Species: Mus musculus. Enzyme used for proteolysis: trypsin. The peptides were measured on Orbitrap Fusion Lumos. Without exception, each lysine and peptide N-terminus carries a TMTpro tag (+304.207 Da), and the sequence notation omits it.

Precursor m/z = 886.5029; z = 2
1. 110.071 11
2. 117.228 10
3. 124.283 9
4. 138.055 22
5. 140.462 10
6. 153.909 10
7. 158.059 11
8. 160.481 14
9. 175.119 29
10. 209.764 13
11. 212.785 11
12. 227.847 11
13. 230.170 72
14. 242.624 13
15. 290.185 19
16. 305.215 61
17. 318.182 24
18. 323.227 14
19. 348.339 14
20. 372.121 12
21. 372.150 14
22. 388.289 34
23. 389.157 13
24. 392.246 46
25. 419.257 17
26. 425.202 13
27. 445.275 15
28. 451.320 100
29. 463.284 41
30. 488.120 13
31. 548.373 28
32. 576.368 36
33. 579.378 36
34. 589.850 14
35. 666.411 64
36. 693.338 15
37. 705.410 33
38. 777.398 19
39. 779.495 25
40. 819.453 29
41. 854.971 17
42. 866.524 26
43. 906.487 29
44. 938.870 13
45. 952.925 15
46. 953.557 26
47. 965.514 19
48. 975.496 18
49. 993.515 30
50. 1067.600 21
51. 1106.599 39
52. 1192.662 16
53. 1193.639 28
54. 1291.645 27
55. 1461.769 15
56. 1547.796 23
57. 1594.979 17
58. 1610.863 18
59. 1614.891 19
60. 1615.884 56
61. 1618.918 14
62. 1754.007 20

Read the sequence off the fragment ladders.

The precursor has m/z 886.5029 and charge 2+, which gives a neutral mass of 1770.991 Da.

The y-ion series, read from the C-terminus, with a start of 19.018 (water plus a proton):
y1 451.320: +432.302 = K(+304.21)
y2 579.378: +128.058 = Q
y3 666.411: +87.033 = S
y4 779.495: +113.084 = L/I
y5 866.524: +87.029 = S
y6 953.557: +87.033 = S
y7 1067.600: +114.043 = N
From the final y ion to the full peptide (MH+): 704.40 = a gap, not read here

b-ion ladder, read starting at the N-terminus, from a single proton (1.007):
b1 392.246: +391.239 = S with the terminal +304.21
b2 463.284: +71.038 = A
b3 576.368: +113.084 = L/I
b4 705.410: +129.042 = E
b5 819.453: +114.043 = N
b6 906.487: +87.034 = S
b7 993.515: +87.028 = S
b8 1106.599: +113.084 = L/I
b9 1193.639: +87.040 = S
Gap between the last b ion and the whole peptide (MH+, less water): 560.35 = possibly K(+304.21) + Q (order not shown)

For the matched peptide, SALENSSLSQK, the calculated mass is 1770.997 Da. Note that the steps do not separate L from I.

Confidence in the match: confident, 99%
Identified fragments: 451.320 -> y1+, 666.411 -> y3+, 305.215 -> cleaved tag, 392.246 -> b1+, 463.284 -> b2+, 1106.599 -> b8+, 576.368 -> b3+, 579.378 -> y2+, 705.410 -> b4+, 993.515 -> b7+, 906.487 -> b6+, 819.453 -> b5+, 1193.639 -> b9+, 548.373 -> a3+, 866.524 -> y5+, 953.557 -> y6+, 779.495 -> y4+, 1067.600 -> y7+, 445.275 -> b2-H2O+